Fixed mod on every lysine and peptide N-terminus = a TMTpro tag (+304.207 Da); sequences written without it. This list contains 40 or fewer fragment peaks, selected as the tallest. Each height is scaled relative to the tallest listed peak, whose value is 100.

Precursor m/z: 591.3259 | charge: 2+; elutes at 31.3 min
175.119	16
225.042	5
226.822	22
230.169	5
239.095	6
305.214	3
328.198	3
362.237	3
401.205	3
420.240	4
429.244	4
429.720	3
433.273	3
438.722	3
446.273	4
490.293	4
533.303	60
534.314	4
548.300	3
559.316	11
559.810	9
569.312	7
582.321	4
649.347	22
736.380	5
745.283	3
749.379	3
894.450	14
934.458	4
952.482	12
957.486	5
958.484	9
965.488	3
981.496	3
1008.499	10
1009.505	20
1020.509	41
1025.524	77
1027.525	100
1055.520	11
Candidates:
1) GATDSTGIR [0.99]
PTMs: only the fixed ones
Chemical formula: C42[13C]7H85N13[15N]2O18
Calculated monoisotopic mass: 1180.6373 Da
Mass error: -0.0 ppm
Matched intensity: 27%
Order not fixed by the main ion series: T3-D4, T6-G7
Annotation: 533.303: y5; 649.347: b4; 175.119: y1; 894.450: b7; 736.380: b5; 446.273: y4; 429.244: y4-17; 582.321: p-18^2; 328.198: y3-17; 305.214: cleaved tag; 362.237: b1; 433.273: b2; 749.379: y7

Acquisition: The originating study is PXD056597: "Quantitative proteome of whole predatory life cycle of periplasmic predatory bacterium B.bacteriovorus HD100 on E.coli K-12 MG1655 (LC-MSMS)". In terms of species, the sample is from Bdellovibrio bacteriovorus HD100. Experimental condition: strain: HD100 and K-12 MG1655; material: cell pellet; genotype: wild type; medium: Ca/HEPES buffer. The proteins had been digested by trypsin. Analysis was carried out on Orbitrap Fusion Lumos.